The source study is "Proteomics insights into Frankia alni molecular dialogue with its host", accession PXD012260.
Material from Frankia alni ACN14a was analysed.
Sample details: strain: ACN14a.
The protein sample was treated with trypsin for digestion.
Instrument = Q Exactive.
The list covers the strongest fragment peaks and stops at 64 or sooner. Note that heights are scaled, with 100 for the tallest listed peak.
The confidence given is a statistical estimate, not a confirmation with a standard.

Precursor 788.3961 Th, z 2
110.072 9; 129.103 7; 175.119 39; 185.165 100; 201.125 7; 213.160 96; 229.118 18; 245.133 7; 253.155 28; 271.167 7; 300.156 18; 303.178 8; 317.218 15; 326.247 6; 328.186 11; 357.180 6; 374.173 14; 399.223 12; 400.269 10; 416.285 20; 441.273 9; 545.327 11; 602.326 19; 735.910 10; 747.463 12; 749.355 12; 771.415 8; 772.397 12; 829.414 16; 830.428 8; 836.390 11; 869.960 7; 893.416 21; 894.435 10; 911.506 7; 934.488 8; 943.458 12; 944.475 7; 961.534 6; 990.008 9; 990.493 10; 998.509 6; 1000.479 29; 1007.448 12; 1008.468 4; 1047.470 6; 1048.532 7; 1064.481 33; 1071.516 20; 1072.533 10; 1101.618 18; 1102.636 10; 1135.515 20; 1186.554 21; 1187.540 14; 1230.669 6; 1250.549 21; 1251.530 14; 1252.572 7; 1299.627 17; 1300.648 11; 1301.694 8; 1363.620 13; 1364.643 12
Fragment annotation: 175.119 y1 +R; 303.178 y2 +Q; 602.326 y5 +GEL; 749.355 y6 +M(+15.99); 836.390 y7 +S; 893.416 y8 +G; 1007.448 y9 +N; 1064.481 y10 +G; 1135.515 y11 +A; 1250.549 y12 +D; 1363.620 y13 +L; 213.160 b2 +LV; 326.247 b3 +L; 441.273 b4 +D; 772.397 y7-CH4SO; 829.414 y8-CH4SO; 943.458 y9-CH4SO; 1000.479 y10-CH4SO; 1047.470 y10-NH3; 1071.516 y11-CH4SO; 1299.627 y13-CH4SO; 185.165 a2; 201.125 internal LD-CO; 229.118 internal LD; 300.156 internal LDA; 328.186 internal VLD; 399.223 internal VLDA
Best match: LVLDAGNGSM(+15.99)GELQR
Probability correct: 0.99
Modified residues: oxidation on M10; Formula: C64H110N20O24S; Calculated mass: 1574.7723 Da; Bond coverage: 11 of 14; From protein: Metallo-beta-lactamase domain-containing protein (FRAAL1504, Q0RQL4); Protein positions: 8-22; Protein's organism: Frankia alni; Precursor neutral mass: 1574.778 Da; Residues the ladder does not order: L1-V2, G11-L13